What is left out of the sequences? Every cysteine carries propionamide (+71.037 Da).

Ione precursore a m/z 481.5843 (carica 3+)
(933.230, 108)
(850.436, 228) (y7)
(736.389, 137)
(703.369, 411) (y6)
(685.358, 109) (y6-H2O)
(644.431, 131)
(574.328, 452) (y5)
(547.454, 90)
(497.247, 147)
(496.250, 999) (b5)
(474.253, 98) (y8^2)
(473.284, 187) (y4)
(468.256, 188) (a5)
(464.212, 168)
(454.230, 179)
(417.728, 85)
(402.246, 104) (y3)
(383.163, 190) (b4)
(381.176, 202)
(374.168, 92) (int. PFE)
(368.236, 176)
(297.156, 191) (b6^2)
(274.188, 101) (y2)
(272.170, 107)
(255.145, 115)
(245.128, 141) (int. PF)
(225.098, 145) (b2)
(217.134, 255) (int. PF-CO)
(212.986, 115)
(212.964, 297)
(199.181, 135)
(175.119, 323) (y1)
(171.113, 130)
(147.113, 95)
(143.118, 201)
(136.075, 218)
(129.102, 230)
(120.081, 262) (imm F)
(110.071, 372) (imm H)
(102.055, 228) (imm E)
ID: HSSALPFETAQVR (confidence 99%)
PTMs: none | Molecular formula: C63H99N19O20 | Precursor mass error: -0.2 ppm | Explained intensity: 62% | Protein match: Deoxyhypusine synthase (DHPS, Q6EWQ6) | Position in protein: 20-32 | Order not shown by the fragments: H1-S2, S3-A4

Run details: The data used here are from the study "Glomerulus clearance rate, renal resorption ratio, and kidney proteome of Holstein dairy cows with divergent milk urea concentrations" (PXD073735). Material from Bos taurus was analysed. Sample details: strain: German Holstein; material: kidney cortex and medulla; medium: total mixed ration, 15% crude protein. Proteins were cut into peptides with trypsin. Source instrument: Q Exactive HF.